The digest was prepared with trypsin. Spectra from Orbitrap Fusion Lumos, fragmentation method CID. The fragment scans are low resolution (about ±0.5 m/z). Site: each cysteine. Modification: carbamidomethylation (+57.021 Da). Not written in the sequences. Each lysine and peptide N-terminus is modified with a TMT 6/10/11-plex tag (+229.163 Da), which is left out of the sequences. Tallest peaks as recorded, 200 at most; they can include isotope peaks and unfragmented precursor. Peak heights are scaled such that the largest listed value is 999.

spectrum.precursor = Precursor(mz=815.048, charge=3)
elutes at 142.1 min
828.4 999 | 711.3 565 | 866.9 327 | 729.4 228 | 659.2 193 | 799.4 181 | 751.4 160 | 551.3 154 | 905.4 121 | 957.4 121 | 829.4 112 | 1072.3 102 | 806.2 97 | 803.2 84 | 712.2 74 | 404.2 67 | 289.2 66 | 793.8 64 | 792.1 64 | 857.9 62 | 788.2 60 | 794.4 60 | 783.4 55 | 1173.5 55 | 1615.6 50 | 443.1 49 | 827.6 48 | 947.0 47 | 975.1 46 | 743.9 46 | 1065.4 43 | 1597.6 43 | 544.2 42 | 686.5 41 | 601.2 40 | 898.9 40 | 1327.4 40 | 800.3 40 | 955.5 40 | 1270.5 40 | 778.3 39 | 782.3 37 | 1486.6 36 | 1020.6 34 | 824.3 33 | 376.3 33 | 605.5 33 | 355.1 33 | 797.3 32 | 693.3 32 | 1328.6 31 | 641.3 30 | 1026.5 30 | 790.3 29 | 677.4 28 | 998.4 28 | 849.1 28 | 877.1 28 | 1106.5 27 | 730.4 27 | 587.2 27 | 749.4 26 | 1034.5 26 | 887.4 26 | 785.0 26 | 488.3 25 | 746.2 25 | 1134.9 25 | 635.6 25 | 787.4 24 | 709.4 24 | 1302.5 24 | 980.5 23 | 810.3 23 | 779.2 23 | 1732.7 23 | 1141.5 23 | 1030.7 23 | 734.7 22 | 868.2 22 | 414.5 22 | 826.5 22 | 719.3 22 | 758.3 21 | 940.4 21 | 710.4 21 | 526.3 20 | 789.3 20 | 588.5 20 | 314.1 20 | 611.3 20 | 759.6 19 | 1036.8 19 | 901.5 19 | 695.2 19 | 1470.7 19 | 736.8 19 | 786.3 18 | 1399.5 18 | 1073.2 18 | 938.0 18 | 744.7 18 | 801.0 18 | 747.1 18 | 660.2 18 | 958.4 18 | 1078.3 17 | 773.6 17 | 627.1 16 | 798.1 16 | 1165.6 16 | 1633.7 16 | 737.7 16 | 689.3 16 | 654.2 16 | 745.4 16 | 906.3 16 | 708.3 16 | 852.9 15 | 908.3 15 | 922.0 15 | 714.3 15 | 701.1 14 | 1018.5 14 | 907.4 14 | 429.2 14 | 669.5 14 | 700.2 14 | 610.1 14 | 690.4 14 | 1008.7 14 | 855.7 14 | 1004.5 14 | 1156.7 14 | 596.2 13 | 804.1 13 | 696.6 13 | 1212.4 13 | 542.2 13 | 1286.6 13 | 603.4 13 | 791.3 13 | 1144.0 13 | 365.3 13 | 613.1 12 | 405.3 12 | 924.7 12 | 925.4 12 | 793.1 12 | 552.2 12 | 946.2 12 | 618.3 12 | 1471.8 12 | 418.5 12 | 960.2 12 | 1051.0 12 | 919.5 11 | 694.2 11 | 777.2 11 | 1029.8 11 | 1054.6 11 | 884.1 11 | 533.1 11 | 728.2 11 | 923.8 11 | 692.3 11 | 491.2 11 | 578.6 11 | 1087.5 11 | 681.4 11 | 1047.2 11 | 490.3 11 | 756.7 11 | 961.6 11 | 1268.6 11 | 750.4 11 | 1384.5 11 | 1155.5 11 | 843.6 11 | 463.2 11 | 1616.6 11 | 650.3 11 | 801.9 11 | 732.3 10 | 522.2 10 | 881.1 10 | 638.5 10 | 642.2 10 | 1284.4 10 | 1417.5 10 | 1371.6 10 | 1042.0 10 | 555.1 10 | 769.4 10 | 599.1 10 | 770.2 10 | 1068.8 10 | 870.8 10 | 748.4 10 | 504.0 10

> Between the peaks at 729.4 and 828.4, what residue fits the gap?
Delta = 99.0; match: valine (V) (residue mass 99.1).

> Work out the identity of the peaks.
289.2 [y3], 404.2 [y4], 551.3 [y5], 711.3 [y6], 810.3 [y7], 957.4 [y8], 1072.3 [y9], 1173.5 [y10], 587.2 [y10^2], 1302.5 [y11], 709.4 [y12^2], 1615.6 [y14], 488.3 [b2], 729.4 [b4], 828.4 [b5], 1026.5 [b7], 1141.5 [b8], 686.5 [b10^2], 1486.6 [b11], 743.9 [b11^2], 866.9 [b13^2], 947.0 [b14^2], 1020.6 [b15^2], 1106.5 [b17^2], 693.3 [y6-H2O], 799.4 [y14-H2O^2], 405.3 [y4+i], 552.2 [y5+i], 694.2 [y6-H2O+i], 712.2 [y6+i], 730.4 [b4+i], 829.4 [b5+i], 958.4 [y8+i], 1073.2 [y9+i], 1616.6 [y14+i]

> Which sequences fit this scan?
1. EELQVPTDETDFVCFDGGR, probability 99%